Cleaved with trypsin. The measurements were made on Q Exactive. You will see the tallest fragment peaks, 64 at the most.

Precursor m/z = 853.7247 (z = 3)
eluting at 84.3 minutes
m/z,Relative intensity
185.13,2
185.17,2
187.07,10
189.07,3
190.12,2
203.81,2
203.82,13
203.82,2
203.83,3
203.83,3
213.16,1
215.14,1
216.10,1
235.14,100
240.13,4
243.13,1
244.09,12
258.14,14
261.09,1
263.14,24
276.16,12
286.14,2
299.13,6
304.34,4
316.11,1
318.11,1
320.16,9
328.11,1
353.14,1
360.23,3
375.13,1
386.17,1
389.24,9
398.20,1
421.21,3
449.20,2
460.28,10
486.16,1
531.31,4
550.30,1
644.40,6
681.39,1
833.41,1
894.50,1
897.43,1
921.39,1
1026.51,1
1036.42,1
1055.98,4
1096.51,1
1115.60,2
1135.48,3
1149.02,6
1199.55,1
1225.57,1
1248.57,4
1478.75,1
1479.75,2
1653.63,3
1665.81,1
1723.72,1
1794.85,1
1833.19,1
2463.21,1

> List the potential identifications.
YVGEGMEEGEFSEAREDLAALEK - 0.99

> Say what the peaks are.
235.14: a(2)+, 263.14: b(2)+, 258.14: y(2)-H2O+, 276.16: y(2)+, 244.09: GEG internal, 460.28: y(4)+, 187.07: GE internal, 320.16: b(3)+, 389.24: y(3)+, 1149.02: y(21)++, 644.40: y(6)+, 1055.98: y(19)++, 531.31: y(5)+, 189.07: GM internal, 421.21: a(4)+, 185.13: LA internal, 1479.75: y(13)+ iso1, 1115.60: y(10)+, 286.14: VGE internal, 449.20: b(4)+, 243.13: LE internal, 261.09: ME internal, 375.13: GEGM internal, 897.43: y(16)++, 215.14: LE-CO internal, 316.11: EEG internal, 1478.75: y(13)+, 318.11: EGM internal

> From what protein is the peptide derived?
Tubulin alpha chain (AK812_SmicGene2439, A0A1Q9F1I3, Symbiodinium microadriaticum), residues 2935 to 2957 (not unique: other genes encoding it, 15).

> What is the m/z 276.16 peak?
m/z 276.16 is assigned as y(2)+, that is, the last 2 residues (EK), charge 1+.